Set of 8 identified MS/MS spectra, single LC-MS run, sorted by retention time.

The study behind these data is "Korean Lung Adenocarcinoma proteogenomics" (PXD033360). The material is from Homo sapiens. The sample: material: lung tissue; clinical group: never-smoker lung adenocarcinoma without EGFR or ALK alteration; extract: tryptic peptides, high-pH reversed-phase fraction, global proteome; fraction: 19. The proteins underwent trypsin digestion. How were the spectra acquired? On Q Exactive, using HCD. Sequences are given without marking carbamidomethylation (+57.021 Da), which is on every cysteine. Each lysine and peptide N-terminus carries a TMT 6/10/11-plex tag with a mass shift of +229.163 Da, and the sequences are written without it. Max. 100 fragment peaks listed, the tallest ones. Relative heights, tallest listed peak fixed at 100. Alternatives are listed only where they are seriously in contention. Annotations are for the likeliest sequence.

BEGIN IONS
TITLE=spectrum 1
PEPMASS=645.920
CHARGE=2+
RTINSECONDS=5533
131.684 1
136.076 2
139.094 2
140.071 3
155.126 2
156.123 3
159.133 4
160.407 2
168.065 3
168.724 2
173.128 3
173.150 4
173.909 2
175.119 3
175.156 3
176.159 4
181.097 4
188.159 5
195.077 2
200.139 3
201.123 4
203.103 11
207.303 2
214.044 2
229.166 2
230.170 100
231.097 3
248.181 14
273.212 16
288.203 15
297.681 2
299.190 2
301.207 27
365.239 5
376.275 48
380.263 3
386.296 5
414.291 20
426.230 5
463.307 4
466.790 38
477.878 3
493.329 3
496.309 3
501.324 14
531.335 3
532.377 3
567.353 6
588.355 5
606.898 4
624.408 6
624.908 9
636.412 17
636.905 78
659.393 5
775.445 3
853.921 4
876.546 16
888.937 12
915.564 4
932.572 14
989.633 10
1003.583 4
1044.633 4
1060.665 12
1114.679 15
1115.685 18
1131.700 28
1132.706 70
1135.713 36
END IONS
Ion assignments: 230.17 intact tag, 273.21 a1, 301.21 b1, 376.28 y1, 386.30 a2, 414.29 b2, 501.32 b3, 532.38 y2, 588.36 b4, 636.41 parent-H2O^2+, 636.91 parent-NH3^2+, 659.39 b5, 876.55 y6, 989.63 y7
Candidates, best first: {"AISSAVRK as its M+1 isotope": "99%"}
Theoretical neutral mass: 1288.8233 Da | Matched intensity: 46% | Residues whose order the peaks leave open: none

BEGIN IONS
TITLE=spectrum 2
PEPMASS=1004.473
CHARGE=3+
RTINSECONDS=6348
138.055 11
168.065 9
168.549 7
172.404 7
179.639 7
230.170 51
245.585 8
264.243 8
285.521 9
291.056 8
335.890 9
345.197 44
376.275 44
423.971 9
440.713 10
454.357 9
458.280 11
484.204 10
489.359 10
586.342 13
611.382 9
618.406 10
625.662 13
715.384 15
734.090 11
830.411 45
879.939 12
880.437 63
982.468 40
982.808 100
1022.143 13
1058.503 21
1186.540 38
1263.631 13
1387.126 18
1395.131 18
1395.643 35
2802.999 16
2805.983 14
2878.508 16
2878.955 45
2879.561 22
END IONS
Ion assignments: 230.17 intact tag, 345.20 b1, 376.28 y1, 458.28 b2, 489.36 y2, 586.34 b3, 618.41 y3, 715.38 b4, 830.41 b5, 880.44 y13^2+, 982.47 parent-CH4SO^3+, 982.81 parent-CH4SO^3+ iso1, 1186.54 b9-CH4SO, 1263.63 y9
Candidates, best first: {"DIQEDSGM[+15.9949]EPRNEEEGNSEEIK as its M+2 isotope": "90%"}
Theoretical neutral mass: 3008.3922 Da | Matched intensity: 56% | Residues whose order the peaks leave open: S6-E9, P10-E13, E14-E19

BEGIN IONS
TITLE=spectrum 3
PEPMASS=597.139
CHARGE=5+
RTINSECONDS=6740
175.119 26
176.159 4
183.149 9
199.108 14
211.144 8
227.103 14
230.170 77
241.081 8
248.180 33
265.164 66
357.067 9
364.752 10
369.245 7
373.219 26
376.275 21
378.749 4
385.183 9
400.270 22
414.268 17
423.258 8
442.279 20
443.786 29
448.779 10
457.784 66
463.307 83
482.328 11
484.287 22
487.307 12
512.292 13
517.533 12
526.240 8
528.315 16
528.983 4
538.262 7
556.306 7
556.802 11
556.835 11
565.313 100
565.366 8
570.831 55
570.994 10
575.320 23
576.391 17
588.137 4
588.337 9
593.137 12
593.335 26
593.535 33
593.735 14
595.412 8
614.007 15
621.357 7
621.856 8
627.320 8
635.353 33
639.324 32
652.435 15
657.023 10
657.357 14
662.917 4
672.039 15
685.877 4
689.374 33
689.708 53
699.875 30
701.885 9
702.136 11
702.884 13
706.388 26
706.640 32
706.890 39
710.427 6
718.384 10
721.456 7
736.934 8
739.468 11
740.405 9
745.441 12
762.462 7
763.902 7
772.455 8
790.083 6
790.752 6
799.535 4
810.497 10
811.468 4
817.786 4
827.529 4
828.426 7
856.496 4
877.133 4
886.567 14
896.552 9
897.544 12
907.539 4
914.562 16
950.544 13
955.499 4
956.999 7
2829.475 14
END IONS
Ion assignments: 175.12 y1, 230.17 intact tag, 265.16 y4^2+, 373.22 y3, 378.75 b5^2+, 414.27 b6^2+, 442.28 y9^3+, 448.78 b7-H2O^2+, 457.78 b7^2+, 482.33 b2-NH3, 484.29 y8^2+, 512.29 y4-NH3, 570.83 b9^2+, 570.99 y12^3+, 593.14 parent-H2O^5+, 593.34 parent-NH3^5+, 593.54 parent-NH3^5+ iso1, 593.74 parent-NH3^5+ iso2, 595.41 b3-NH3, 614.01 y13^3+, 627.32 y5-NH3, 635.35 b10^2+, 652.44 b4-NH3, 657.02 y14^3+, 657.36 y14^3+ iso1, 662.92 y9^2+, 689.37 y15^3+, 689.71 y15^3+ iso1, 699.88 b11^2+, 718.38 y16^3+, 739.47 b5-NH3, 740.41 y6-NH3, 763.90 b12^2+, 790.08 y19^3+, 799.54 a6, 810.50 b6-NH3, 817.79 b18^3+, 827.53 b6, 828.43 b13^2+, 886.57 a7, 896.55 b7-H2O, 914.56 b7, 950.54 y8-NH3
Candidates, best first: {"RILGSASPEEEQEKPILDRPTR as its M+2 isotope": "99%"}
Theoretical neutral mass: 2978.6555 Da | Matched intensity: 50% | Residues whose order the peaks leave open: R1-L3, G4-S5, P15-D18, P20-T21

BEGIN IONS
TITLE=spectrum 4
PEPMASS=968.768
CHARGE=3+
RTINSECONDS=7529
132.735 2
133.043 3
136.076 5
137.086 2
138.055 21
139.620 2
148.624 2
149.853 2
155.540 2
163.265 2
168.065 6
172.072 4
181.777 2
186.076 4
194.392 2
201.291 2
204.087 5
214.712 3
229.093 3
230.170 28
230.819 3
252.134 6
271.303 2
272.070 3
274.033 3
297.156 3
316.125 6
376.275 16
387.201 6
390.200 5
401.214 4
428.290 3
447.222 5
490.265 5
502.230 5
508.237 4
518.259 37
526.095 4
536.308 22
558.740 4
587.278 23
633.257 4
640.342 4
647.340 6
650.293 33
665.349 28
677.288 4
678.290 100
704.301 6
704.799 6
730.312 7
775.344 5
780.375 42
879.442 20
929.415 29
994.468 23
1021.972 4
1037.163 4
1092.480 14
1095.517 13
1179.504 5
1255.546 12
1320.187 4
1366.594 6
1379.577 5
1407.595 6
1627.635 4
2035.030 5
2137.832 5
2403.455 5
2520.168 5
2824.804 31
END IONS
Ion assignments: 133.04 immonium C(cam), 136.08 immonium Y, 172.07 internal-GN, 229.09 internal-GNG, 230.17 intact tag, 252.13 internal-PPG, 316.13 internal-SGNG, 376.28 y1, 390.20 b1, 447.22 b2, 490.27 a3, 502.23 internal-PPGYS, 518.26 b3, 536.31 y2, 647.34 y3-H2O, 650.29 a4, 665.35 y3, 678.29 b4, 775.34 b5, 780.38 y4, 879.44 y5, 929.42 b7, 994.47 y6, 1092.48 b8, 1095.52 y7, 1179.50 b9, 1255.55 y8, 1407.60 b12
Candidates, best first: {"CGACPPGYSGNGIQCTDVDECK as its M+1 isotope": "99%"}
Theoretical neutral mass: 2902.2760 Da | Matched intensity: 68% | Residues whose order the peaks leave open: P6-G7, G10-G12, I13-Q14

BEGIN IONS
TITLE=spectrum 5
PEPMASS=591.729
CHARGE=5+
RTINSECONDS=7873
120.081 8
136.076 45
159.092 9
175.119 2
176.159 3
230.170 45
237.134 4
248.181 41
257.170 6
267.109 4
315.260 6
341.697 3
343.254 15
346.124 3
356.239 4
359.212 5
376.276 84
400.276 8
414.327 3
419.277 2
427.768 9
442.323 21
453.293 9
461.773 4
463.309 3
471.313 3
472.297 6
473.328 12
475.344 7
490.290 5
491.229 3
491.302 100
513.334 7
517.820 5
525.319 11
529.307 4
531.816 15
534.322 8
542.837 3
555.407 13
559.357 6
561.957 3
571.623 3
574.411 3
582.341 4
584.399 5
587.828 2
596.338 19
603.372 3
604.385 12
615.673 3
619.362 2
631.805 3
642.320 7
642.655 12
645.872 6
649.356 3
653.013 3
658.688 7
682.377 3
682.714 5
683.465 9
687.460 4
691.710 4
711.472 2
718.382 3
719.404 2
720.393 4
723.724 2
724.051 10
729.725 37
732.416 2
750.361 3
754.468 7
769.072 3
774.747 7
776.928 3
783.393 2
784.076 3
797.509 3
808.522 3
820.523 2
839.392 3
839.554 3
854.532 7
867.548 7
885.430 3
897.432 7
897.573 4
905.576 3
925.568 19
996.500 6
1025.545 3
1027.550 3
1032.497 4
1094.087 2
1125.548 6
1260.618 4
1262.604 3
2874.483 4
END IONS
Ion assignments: 120.08 immonium F, 136.08 immonium Y, 230.17 intact tag, 267.11 internal-HE, 315.26 a1, 343.25 b1, 376.28 y1, 414.33 a2, 442.32 b2, 491.30 y2, 531.82 b8^2+, 555.41 b3, 587.83 b9-NH3^2+, 596.34 b9^2+, 604.39 y3, 615.67 b14^3+, 645.87 b10^2+, 658.69 b15^3+, 683.47 b4, 691.71 b16^3+, 719.40 b11^2+, 729.73 b17^3+, 784.08 b18^3+, 797.51 b5, 854.53 b6, 897.57 a7, 925.57 b7, 1094.09 b17^2+
Candidates, best first: {"IVLQNGAHEVFNHREVNYIDK as its M+1 isotope": "98%"}
Theoretical neutral mass: 2952.5976 Da | Matched intensity: 58% | Residues whose order the peaks leave open: N12-R14

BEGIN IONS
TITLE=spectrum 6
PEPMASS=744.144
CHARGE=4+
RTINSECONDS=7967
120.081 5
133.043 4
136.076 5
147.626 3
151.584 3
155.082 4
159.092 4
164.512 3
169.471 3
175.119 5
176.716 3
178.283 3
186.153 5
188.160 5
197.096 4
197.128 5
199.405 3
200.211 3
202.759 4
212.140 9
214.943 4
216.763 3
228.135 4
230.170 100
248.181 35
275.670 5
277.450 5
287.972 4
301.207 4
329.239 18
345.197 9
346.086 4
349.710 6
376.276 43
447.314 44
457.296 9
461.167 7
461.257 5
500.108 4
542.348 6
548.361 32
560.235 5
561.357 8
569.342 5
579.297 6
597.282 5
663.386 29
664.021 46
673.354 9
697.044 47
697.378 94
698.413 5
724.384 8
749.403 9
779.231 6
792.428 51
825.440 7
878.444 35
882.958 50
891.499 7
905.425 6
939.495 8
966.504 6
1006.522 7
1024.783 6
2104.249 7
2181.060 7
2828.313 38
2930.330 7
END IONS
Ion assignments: 136.08 immonium Y, 230.17 intact tag, 329.24 b1, 376.28 y1, 447.31 y2, 457.30 b2, 548.36 y3, 663.39 y4, 749.40 b4, 792.43 y5, 825.44 b10^2+, 878.44 b5, 882.96 b11^2+, 891.50 y6, 939.50 b12^2+
Candidates, best first: {"VQYEEVAEKDDLM[+15.9949]GVEDTAK as its M+1 isotope": "99%"}
Theoretical neutral mass: 2971.5305 Da | Matched intensity: 47% | Residues whose order the peaks leave open: Y3-E4, V6-D10, M13-G14

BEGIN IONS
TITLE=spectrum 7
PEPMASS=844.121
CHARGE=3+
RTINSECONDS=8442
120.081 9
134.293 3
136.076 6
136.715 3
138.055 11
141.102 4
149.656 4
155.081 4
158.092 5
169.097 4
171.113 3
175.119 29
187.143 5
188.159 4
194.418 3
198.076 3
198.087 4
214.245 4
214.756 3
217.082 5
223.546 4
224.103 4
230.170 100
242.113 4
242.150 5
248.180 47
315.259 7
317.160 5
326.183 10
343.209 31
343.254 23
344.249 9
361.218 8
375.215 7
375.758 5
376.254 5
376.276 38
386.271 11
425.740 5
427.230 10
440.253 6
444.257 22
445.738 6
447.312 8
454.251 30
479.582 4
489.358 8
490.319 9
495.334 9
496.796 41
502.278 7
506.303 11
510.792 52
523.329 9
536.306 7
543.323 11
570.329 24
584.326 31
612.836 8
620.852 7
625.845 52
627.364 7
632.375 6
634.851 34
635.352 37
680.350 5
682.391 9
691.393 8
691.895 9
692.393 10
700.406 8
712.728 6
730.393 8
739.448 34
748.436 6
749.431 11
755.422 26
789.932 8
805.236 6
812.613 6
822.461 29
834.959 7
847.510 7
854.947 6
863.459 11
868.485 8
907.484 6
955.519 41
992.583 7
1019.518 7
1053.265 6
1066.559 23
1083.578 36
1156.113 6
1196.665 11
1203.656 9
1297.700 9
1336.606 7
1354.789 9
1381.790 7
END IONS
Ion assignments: 120.08 immonium F, 158.09 y1-NH3, 175.12 y1, 230.17 intact tag, 326.18 y3-NH3, 343.21 y3, 375.22 b4^2+, 386.27 b1, 425.74 b5^2+, 427.23 y4-NH3, 444.26 y4, 445.74 b6-NH3^2+, 454.25 b6^2+, 495.33 a2, 502.28 b7-NH3^2+, 506.30 b2-NH3, 510.79 b7^2+, 523.33 b2, 543.32 y5, 584.33 b8^2+, 625.85 b9-H2O^2+, 634.85 b9^2+, 635.35 b9^2+ iso1, 682.39 b10-H2O^2+, 691.39 b10^2+, 691.90 b10^2+ iso1, 692.39 b10^2+ iso2, 739.45 y7-CH4SO, 749.43 b4, 755.42 b11^2+, 789.93 b12-H2O^2+, 854.95 b13-NH3^2+, 863.46 b13^2+, 868.49 y8-CH4SO, 955.52 y9-CH4SO, 1019.52 y9, 1083.58 y10-CH4SO, 1196.67 y11-CH4SO, 1381.79 b10
Candidates, best first: {"RHPETGLFTLQSELM[+15.9949]VTPAR as its M+2 isotope": "99%"}
Theoretical neutral mass: 2527.3420 Da | Matched intensity: 59% | Residues whose order the peaks leave open: P3-E4, S12-E13, L14-M15, P18-A19

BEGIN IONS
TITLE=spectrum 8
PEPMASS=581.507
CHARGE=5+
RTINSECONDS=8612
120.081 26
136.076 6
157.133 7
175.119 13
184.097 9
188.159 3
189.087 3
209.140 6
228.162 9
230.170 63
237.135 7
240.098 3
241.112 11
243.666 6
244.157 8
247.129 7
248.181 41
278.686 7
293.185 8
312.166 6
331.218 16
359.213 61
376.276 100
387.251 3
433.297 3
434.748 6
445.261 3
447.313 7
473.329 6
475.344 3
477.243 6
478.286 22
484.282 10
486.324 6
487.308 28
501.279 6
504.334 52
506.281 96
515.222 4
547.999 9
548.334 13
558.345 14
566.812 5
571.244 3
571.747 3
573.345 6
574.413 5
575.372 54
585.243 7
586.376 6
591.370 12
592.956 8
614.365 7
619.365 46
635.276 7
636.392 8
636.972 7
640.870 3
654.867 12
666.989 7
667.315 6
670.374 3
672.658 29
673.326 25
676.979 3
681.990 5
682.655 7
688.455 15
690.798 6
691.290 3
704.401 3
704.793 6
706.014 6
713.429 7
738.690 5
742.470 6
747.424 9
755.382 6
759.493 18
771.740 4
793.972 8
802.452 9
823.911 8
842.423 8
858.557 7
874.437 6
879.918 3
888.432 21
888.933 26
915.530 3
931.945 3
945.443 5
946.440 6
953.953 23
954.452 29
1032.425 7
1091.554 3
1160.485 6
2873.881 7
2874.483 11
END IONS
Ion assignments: 120.08 immonium F, 209.14 internal-HV-CO, 230.17 intact tag, 237.14 internal-HV, 244.16 y2-NH3^2+, 331.22 a1, 359.21 b1, 376.28 y1, 478.29 a2, 486.32 y2-H2O, 487.31 y2-NH3, 504.33 y2, 506.28 b2, 558.35 y3-NH3, 575.37 y3, 591.37 a3, 619.37 b3, 681.99 b14^3+, 688.46 y4, 738.69 b16^3+, 742.47 y5-NH3, 747.42 b4, 755.38 b10^2+, 759.49 y5, 823.91 b11^2+, 858.56 y6, 879.92 b12-NH3^2+, 888.43 b12^2+, 888.93 b12^2+ iso1, 945.44 b13-NH3^2+, 953.95 b13^2+, 954.45 b13^2+ iso1, 1091.55 b7
Candidates, best first: {"EFLQQTDDRFHEMHVALAQK as its M+2 isotope": "99%"}
Theoretical neutral mass: 2900.5009 Da | Matched intensity: 62% | Residues whose order the peaks leave open: Q5-D7, D8-F10